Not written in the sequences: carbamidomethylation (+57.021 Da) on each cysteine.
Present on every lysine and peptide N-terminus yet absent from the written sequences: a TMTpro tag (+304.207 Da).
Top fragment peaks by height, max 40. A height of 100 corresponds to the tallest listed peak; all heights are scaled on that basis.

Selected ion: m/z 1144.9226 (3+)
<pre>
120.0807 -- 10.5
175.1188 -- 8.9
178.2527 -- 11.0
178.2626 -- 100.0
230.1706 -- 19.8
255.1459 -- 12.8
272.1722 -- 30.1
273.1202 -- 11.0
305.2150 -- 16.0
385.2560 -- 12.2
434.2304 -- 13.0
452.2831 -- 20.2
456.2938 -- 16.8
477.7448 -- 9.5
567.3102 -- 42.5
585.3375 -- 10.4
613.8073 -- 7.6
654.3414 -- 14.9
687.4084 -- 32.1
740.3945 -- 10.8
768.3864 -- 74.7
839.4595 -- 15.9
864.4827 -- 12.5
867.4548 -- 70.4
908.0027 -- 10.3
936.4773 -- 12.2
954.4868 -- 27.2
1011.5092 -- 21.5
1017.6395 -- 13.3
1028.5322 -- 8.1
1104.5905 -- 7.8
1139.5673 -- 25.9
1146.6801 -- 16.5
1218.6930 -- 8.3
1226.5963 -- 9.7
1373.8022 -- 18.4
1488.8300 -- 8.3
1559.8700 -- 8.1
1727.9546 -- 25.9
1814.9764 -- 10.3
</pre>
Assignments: 175.1188 is y1 +R, 272.1722 is y2 +P, 385.2560 is y3 +L, 456.2938 is y4 +A, 585.3375 is y5 +E, 1017.6395 is y6 +K, 1146.6801 is y7 +E, 1373.8022 is y9 +NI, 687.4084 is y9²⁺, 1488.8300 is y10 +D, 1559.8700 is y11 +A, 1727.9546 is y13 +PA, 864.4827 is y13²⁺, 908.0027 is y14²⁺ +S, 452.2831 is b1 +F, 567.3102 is b2 +D, 654.3414 is b3 +S, 768.3864 is b4 +N, 867.4548 is b5 +V, 954.4868 is b6 +S, 1011.5092 is b7 +G, 1139.5673 is b8 +Q, 1226.5963 is b9 +S, 255.1459 is y2-NH3, 936.4773 is b6-H2O, 740.3945 is a4, 839.4595 is a5, 273.1202 is internal SGQ, 120.0807 is imm(F), 305.2150 is cleaved tag
Proposed peptide: FDSNVSGQSSFGTSPAADNIEKEALPR
Estimated confidence: confident
Other possibilities: nothing close
Chemical formula: C136[13C]14H236N36[15N]4O51
Calculated mass: 3431.7454 Da
Precursor error: +0.2 ppm
Matched intensity: 76%
Cleavages seen: 21 of 26
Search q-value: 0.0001
Source protein: OCIA domain-containing protein 1 (Ociad1, Q9CRD0)
Residues: 134-160
Protein's organism: Mus musculus
Observed mass: 3431.746 Da

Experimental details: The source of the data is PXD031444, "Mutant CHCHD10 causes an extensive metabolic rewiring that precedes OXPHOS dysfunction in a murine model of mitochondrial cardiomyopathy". The sample derives from Mus musculus. Enzyme used for proteolysis: trypsin. Acquired on Orbitrap Fusion Lumos with HCD.